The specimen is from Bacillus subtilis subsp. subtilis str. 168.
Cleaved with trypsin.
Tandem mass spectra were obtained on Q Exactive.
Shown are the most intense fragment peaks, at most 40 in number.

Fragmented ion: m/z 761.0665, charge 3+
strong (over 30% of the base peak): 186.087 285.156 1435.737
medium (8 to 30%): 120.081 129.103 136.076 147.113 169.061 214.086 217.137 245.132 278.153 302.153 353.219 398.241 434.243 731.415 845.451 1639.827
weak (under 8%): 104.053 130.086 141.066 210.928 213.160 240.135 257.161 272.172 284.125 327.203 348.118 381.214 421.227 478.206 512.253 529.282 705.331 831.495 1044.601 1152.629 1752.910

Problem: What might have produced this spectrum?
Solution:
1. ANVLMIGFPGEGHINPSIGVMK, probability 0.99

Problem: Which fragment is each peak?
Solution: 147.113 is y1+; 278.153 is y2+; 434.243 is y4+; 731.415 is y7+; 845.451 is y8+; 1152.629 is y11+; 1435.737 is y14+; 1639.827 is y16+; 1752.910 is y17+; 186.087 is b2+; 285.156 is b3+; 398.241 is b4+; 529.282 is b5+; 129.103 is y1-H2O+; 130.086 is y1-NH3+; 169.061 is b2-NH3+; 381.214 is b4-NH3+; 512.253 is b5-NH3+; 257.161 is a3+; 213.160 is internal VL; 217.137 is internal LM-CO; 245.132 is internal LM; 284.125 is internal PGE; 302.153 is internal MIG; 327.203 is internal NVL; 478.206 is internal PGEGH; 104.053 is imm(M); 120.081 is imm(F)